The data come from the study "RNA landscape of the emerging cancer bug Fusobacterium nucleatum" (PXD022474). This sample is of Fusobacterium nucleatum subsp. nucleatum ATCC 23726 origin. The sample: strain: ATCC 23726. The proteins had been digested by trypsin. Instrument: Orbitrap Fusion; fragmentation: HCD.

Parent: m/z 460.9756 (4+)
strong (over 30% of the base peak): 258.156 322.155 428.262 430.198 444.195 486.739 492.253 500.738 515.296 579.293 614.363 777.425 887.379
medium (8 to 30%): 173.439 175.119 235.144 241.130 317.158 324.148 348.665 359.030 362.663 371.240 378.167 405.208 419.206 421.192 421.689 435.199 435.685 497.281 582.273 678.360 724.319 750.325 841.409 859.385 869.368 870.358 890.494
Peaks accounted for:
- 175.119: y1
- 258.156: y2-CH4SO
- 322.155: y2
- 371.240: y3-CH4SO
- 428.262: y4-CH4SO
- 444.195: b8²⁺
- 500.738: b9²⁺
- 515.296: y5-CH4SO
- 579.293: y5
- 582.273: b10²⁺
- 614.363: y6-CH4SO
- 678.360: y6
- 750.325: b7
- 777.425: y7-CH4SO
- 859.385: a8
- 869.368: b8-H2O
- 887.379: b8
Best candidate: YGFHGTSHLYVSGIM(ox)R
Confidence: 99%
Close rivals: none
Modified residues: oxidation on M15; Elemental formula: C83H121N23O23S; Calculated monoisotopic mass: 1839.8726 Da; Error: +0.4 ppm; Explained intensity: 57%; Bonds covered: 7 of 15; Protein match: Acetate kinase (ackA, Q8RED7); Organism: Fusobacterium nucleatum; Precursor neutral mass: 1839.873 Da; Order not shown by the fragments: Y1-S7, S12-I14